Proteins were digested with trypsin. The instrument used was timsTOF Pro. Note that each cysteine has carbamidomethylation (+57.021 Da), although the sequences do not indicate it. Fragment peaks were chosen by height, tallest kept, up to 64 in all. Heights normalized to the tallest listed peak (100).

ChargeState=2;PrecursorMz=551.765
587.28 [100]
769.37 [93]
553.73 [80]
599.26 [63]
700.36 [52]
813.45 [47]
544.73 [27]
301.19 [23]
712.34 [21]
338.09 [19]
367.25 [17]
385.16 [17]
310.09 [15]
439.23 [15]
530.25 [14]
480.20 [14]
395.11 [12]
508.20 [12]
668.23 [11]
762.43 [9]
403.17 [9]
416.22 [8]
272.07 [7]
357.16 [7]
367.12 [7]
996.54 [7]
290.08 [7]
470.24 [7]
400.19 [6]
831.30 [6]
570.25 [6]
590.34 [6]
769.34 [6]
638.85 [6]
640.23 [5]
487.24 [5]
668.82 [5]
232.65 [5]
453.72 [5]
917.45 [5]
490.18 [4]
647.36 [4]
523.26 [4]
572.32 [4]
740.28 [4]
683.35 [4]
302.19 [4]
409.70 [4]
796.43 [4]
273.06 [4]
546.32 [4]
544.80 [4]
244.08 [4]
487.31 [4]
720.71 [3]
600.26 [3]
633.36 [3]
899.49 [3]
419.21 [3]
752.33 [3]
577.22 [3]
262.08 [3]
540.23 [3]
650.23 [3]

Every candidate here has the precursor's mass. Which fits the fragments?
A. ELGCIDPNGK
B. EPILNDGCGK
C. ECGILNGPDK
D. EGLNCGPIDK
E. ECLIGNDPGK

Option E, ECLIGNDPGK.

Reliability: 99%
Marked peaks: 301.19 -> y3+, 416.22 -> y4+, 530.25 -> y5+, 587.28 -> y6+, 700.36 -> y7+, 813.45 -> y8+, 487.24 -> y9++, 290.08 -> b2+, 403.17 -> b3+, 570.25 -> y6-NH3+, 796.43 -> y8-NH3+, 272.07 -> b2-H2O+, 385.16 -> b3-H2O+, 262.08 -> a2+